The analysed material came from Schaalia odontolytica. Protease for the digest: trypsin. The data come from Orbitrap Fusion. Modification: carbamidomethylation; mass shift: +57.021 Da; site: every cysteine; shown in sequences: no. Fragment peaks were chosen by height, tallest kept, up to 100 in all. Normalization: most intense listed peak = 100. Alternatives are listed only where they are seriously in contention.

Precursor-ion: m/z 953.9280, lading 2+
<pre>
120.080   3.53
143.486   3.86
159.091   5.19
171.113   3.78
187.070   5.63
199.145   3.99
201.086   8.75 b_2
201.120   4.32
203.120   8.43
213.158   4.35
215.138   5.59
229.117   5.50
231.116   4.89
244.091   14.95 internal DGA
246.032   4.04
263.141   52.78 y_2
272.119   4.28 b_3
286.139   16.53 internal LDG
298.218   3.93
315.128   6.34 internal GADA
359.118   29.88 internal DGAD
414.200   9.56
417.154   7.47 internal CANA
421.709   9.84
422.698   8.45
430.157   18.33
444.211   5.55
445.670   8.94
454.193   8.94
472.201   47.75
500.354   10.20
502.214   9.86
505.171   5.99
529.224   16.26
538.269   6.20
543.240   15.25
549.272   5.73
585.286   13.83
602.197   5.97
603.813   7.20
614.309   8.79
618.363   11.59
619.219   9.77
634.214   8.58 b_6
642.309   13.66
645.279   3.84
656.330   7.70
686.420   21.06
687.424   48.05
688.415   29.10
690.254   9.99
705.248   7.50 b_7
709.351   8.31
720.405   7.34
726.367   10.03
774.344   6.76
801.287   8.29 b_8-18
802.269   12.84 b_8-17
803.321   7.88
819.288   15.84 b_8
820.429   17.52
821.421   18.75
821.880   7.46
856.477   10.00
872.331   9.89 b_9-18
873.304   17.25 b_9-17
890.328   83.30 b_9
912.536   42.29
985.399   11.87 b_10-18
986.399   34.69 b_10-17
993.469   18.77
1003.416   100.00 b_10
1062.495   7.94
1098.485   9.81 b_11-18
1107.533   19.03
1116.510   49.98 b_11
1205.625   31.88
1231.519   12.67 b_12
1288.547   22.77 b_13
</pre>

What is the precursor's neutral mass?
Result 1905.841 Da; calc: (m/z − 1.00728) × 2.

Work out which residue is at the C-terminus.
Leucine or isoleucine [L/I].

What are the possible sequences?
AEASDCANAILDGADAVML 0.99

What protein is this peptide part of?
Pyruvate kinase (pyk, A0A6N2TPA0), residues 290 to 308; number of other genes with the same peptide: 1.